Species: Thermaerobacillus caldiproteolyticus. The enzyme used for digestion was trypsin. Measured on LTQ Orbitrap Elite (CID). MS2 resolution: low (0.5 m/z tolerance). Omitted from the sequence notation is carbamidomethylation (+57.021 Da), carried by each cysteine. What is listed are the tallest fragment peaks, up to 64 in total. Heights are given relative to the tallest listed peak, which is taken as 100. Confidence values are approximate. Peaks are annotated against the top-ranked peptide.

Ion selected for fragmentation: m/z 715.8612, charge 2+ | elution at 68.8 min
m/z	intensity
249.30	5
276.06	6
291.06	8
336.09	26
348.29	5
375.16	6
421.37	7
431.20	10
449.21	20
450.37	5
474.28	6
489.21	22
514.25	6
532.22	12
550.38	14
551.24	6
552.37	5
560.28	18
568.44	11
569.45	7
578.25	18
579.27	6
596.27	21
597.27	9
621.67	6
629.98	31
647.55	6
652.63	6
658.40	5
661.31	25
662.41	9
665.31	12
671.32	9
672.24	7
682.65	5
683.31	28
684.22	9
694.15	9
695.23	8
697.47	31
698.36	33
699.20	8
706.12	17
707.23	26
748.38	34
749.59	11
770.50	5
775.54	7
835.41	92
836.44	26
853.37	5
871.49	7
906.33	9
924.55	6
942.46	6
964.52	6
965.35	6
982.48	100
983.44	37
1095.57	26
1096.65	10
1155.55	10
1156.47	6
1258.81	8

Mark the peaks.
- y2, 276.06
- y3, 375.16
- y4, 489.21
- y5, 560.28
- y6, 661.31
- y7, 748.38
- y8, 835.41
- y9, 982.48
- y10, 1095.57
- y11++, 629.98
- b3, 336.09
- b4, 449.21
- b5, 596.27
- b6, 683.31
- b8, 871.49
- b9, 942.46
- b11, 1155.55
- y9-H2O, 964.52
- y9-NH3, 965.35
- b4-H2O, 431.20
- b5-H2O, 578.25
- b8-H2O, 853.37
- b9-H2O, 924.55
- b6-H2O or y12++, 665.31
- b4 M+1, 450.37
- b5 M+1, 597.27
- y6 M+1, 662.41
- b6 M+1, 684.22
- y8 M+1, 836.44
- y9 M+1, 983.44
- y10 M+1, 1096.65
- b11 M+1, 1156.47

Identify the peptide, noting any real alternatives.
1. TAYLFSSTANVEK | 99%